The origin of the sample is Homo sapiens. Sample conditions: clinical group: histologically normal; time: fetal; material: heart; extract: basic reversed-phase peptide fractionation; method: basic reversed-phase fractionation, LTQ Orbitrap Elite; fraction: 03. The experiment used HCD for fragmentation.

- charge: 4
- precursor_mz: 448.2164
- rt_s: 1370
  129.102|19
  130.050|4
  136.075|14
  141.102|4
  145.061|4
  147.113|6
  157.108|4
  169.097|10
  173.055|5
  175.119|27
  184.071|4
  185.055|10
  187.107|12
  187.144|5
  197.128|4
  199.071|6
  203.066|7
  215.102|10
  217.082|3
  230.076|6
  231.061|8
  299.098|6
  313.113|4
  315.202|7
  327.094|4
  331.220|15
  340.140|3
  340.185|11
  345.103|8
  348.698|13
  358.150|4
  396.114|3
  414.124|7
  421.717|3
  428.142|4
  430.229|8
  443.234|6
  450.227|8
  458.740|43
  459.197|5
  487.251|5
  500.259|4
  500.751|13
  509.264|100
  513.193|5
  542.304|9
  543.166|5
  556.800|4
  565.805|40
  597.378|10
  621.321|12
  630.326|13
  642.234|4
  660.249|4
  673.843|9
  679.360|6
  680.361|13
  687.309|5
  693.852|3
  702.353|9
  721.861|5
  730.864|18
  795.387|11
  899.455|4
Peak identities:
m/z 509.264: y8++
m/z 458.740: y7++
m/z 565.805: y9++
m/z 175.119: y1+
m/z 730.864: y13++
m/z 331.220: y2+
m/z 136.075: immonium Y
m/z 348.698: y5++
m/z 500.751: y8-NH3++
m/z 630.326: y10++
m/z 621.321: y10-H2O++
m/z 187.107: a2+
m/z 340.185: y5-NH3++
m/z 215.102: b2+
m/z 542.304: y4-NH3+
m/z 673.843: y11++
m/z 702.353: y12++
m/z 430.229: y6++
m/z 231.061: int DD
m/z 450.227: y7-NH3++
m/z 345.103: int DDGG
m/z 203.066: int DD-CO
m/z 199.071: int SE-H2O
m/z 230.076: int DGG
m/z 679.360: y5-NH3+
m/z 443.234: y3-NH3+
m/z 721.861: y13-H2O++
m/z 513.193: b6-H2O+
m/z 459.197: int TGYH
m/z 173.055: int DG
m/z 500.259: y8-H2O++
m/z 358.150: int GYH
m/z 157.108: y1-H2O+
m/z 642.234: b7-H2O+
m/z 145.061: int GS
m/z 556.800: y9-H2O++
m/z 660.249: b7+
m/z 899.455: y7-NH3+
m/z 217.082: int SE
m/z 421.717: y6-NH3++
Putative peptide: VDDGGSEITGYHVERR, probability 0.99
PTMs: none | Chemical formula: C74H116N24O28 | Theoretical neutral mass: 1788.8391 Da | Precursor error: -1.4 ppm | Intensity explained: 76% | Protein match: Titin (TTN, Q8WZ42) | Protein positions: 21523-21538 | Taxon: Homo sapiens | Measured neutral mass: 1788.836 Da